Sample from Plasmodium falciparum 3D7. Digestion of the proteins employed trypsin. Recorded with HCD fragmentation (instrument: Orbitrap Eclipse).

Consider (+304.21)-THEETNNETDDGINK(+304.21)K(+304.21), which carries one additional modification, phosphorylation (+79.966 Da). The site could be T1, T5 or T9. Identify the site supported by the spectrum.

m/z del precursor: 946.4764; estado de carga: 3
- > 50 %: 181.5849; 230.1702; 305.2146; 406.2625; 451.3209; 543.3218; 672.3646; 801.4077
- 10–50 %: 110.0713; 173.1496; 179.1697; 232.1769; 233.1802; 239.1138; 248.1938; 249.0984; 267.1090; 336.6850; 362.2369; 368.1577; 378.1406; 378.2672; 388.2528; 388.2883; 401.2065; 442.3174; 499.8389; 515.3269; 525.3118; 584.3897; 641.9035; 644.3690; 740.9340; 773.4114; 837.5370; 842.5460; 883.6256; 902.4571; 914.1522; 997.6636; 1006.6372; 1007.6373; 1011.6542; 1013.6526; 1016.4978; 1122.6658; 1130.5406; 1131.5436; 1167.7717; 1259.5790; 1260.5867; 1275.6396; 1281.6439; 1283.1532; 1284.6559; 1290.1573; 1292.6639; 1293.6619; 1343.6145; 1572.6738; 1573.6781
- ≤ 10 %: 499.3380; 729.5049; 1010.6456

Compatible with b5+ at 902.4571, b6+ at 1016.4978 and b7+ at 1130.5406: T9. Not compatible: T5. The evidence from b1+ at 406.2625, b3+ at 672.3646 and b4+ at 801.4077 fits T9 and not T1. Modification site T9, peptide (+304.21)-THEETNNET(+79.97)DDGINK(+304.21)K(+304.21).

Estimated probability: 99%
Peak annotations:
- Imm-H, 110.0713
- internal HE-CO, 239.1138
- internal HE-H2O, 249.0984
- internal HE, 267.1090
- tag ion, 305.2146
- b3++, 336.6850
- a1+, 378.2672
- b4++, 401.2065
- b1+, 406.2625
- y2++, 442.3174
- y1+, 451.3209
- y3++, 499.3380
- a2+, 515.3269
- b2-H2O+, 525.3118
- b2+, 543.3218
- y5++, 584.3897
- y6++, 641.9035
- a3+, 644.3690
- b3+, 672.3646
- y8-H3PO4++, 740.9340
- a4+, 773.4114
- b4+, 801.4077
- y2+, 883.6256
- b5+, 902.4571
- y3+, 997.6636
- b6+, 1016.4978
- b7+, 1130.5406
- y5+, 1167.7717
- b8+, 1259.5790
- b8+ isotope, 1260.5867
- b11-H3PO4+, 1572.6738
- b11-H3PO4+ isotope, 1573.6781